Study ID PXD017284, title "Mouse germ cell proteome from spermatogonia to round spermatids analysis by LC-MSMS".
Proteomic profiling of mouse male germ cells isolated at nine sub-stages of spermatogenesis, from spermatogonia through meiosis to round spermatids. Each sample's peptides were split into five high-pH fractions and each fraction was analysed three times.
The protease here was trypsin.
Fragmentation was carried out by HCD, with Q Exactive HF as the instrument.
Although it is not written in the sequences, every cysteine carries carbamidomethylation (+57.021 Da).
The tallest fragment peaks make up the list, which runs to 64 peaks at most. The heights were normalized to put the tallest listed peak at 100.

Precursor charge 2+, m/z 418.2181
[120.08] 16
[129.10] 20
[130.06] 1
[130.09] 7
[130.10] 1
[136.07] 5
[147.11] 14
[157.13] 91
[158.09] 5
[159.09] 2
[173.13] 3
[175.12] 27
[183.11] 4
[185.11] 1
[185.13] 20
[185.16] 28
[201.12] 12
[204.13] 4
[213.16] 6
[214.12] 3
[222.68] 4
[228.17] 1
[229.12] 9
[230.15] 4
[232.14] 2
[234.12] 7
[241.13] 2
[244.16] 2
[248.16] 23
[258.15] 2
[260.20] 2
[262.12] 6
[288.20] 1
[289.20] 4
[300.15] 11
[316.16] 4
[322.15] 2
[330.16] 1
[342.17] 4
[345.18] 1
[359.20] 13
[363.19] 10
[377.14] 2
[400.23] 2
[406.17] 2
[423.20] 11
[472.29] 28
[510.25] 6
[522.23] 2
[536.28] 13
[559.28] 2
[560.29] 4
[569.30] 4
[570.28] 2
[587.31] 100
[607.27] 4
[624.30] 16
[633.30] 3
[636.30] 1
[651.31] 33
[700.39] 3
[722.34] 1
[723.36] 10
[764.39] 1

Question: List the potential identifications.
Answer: ALDLTM(+15.99)R
Posterior probability: 99%

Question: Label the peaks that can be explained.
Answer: 587.31 = y5-CH4SO | 157.13 = a2 | 651.31 = y5 | 472.29 = y4-CH4SO | 175.12 = y1 | 185.13 = b2 | 536.28 = y4 | 359.20 = y3-CH4SO | 423.20 = y3 | 300.15 = b3 | 158.09 = y1-NH3 | 700.39 = y6-CH4SO | 633.30 = y5-H2O | 322.15 = y2 | 258.15 = y2-CH4SO | 406.17 = y3-NH3 | 764.39 = y6 | 330.16 = int DLT

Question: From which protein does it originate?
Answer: Cytochrome b-c1 complex subunit 7 (Uqcrb, Q9D855), residues 66 to 72.